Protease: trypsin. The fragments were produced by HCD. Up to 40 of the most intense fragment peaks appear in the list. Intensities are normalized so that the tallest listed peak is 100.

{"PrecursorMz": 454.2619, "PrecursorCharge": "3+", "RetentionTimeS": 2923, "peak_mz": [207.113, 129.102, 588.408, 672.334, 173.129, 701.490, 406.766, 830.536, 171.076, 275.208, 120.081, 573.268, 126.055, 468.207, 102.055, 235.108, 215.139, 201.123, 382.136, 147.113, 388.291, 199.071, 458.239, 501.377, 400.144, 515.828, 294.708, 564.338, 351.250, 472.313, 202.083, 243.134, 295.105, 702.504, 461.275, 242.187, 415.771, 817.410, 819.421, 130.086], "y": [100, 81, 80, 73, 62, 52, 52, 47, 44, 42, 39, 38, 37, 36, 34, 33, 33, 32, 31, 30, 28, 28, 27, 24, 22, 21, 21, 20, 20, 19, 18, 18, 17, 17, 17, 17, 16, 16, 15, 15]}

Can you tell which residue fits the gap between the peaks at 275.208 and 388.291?
gap=113.083; residue=leucine or isoleucine (L/I); residue mass=113.084

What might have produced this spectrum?
ESNSLEISLIKK 0.99

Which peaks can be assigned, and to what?
a1 at 102.055, y1-H2O at 129.102, y1-NH3 at 130.086, y1 at 147.113, int. SL-CO at 173.129, b2-H2O at 199.071, int. SL at 201.123, int. SN at 202.083, int. LE-CO at 215.139, int. IK at 242.187, int. LE at 243.134, y2 at 275.208, y5^2+ at 294.708, y6^2+ at 351.250, y3 at 388.291, b4-H2O at 400.144, y7-H2O^2+ at 406.766, y7^2+ at 415.771, y8^2+ at 472.313, y4 at 501.377, y9^2+ at 515.828, y10-NH3^2+ at 564.338, y5 at 588.408, y6 at 701.490, y7 at 830.536

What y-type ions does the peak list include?
y1, y2, y3, y4, y5, y6, y7, y8 and y9.